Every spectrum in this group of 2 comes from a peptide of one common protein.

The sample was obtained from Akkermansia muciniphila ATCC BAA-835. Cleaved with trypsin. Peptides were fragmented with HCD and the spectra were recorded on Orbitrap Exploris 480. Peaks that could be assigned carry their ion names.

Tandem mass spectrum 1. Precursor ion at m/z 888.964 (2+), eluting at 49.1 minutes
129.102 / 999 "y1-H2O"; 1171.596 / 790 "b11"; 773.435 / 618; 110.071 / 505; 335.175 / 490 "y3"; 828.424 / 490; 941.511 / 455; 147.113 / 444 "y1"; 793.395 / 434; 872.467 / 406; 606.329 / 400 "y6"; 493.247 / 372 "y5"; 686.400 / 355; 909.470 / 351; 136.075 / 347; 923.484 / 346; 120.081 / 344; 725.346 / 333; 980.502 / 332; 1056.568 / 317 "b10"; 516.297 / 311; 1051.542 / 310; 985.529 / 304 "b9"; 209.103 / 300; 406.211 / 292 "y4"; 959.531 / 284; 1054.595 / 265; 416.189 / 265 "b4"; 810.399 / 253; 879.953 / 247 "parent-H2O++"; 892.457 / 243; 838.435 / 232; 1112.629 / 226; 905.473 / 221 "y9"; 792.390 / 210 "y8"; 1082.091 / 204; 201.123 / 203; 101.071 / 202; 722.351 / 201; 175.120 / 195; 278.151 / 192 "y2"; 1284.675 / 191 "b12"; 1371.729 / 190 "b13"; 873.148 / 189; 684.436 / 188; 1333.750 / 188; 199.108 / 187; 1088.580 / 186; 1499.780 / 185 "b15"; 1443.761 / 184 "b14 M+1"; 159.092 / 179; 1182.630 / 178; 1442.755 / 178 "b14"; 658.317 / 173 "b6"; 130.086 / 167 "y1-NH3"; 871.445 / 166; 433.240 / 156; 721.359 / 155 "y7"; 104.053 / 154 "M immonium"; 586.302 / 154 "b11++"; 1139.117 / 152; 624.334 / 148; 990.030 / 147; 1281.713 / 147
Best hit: SRGDLETLLADLSAGMK
Confidence in the match: 99%

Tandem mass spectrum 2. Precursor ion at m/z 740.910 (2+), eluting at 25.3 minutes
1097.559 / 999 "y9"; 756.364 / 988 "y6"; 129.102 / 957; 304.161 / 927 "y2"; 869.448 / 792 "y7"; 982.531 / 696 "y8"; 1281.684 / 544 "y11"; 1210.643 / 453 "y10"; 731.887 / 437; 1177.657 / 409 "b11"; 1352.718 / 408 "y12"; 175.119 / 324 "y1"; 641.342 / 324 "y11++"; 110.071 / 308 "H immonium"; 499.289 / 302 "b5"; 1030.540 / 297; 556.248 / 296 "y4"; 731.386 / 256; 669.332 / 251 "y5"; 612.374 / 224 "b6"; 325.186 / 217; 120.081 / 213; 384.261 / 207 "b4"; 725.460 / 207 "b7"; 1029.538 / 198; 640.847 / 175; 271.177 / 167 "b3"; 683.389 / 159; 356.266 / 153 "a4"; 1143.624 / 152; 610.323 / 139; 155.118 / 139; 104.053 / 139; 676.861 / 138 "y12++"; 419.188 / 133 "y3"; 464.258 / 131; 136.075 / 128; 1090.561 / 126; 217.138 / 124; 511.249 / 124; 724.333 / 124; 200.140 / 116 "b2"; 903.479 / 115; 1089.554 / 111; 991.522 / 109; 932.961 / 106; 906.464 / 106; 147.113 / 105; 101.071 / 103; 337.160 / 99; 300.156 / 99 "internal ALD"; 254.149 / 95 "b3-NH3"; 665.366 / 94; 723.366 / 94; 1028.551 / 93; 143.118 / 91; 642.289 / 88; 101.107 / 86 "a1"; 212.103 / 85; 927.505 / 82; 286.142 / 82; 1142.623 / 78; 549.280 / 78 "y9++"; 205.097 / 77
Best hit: KAALDLLSLHDER
Confidence in the match: 99%

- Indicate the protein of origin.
  Sel1 domain protein repeat-containing protein (Amuc_2163, B2UPU2).

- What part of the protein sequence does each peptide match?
  SRGDLETLLADLSAGMK (280-296), KAALDLLSLHDER (343-355).

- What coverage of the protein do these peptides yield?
  30 out of 920 residues (3%).